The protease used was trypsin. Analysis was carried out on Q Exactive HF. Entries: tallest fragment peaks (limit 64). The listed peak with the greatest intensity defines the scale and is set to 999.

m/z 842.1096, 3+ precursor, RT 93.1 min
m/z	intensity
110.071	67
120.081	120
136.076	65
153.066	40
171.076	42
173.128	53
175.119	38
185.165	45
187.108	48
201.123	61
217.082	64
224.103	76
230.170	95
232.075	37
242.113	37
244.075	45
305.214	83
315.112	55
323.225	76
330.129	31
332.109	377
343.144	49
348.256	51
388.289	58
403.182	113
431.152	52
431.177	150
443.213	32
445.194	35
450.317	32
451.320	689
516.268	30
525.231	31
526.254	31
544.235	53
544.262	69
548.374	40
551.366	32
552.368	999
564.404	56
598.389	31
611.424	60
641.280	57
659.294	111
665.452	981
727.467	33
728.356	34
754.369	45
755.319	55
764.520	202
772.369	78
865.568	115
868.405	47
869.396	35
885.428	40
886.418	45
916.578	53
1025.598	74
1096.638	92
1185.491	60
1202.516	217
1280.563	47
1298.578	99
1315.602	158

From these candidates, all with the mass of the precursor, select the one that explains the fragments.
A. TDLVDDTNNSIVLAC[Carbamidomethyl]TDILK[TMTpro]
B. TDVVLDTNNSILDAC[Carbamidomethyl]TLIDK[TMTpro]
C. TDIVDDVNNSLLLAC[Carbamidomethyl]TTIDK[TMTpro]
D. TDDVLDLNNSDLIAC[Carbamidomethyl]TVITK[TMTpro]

D, peptide TDDVLDLNNSDLIAC[Carbamidomethyl]TVITK[TMTpro].

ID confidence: 99%
Identified fragments:
173.128: int(TV-28)
201.123: int(TV)
217.082: b2
232.075: int(AC[Carbamidomethyl])
305.214: cleaved tag
330.129: int(DDV)
332.109: b3
403.182: a4
431.152: int(NNSD)
431.177: b4
443.213: int(DDVL)
451.320: y1
516.268: a5
526.254: b5-18
544.262: b5
552.368: y2
641.280: b6-18
659.294: b6
665.452: y3
754.369: b7-18
764.520: y4
772.369: b7
865.568: y5
868.405: b8-18
869.396: b8-17
886.418: b8
1025.598: y6
1096.638: y7
1185.491: b11-17
1202.516: b11
1298.578: b12-17
1315.602: b12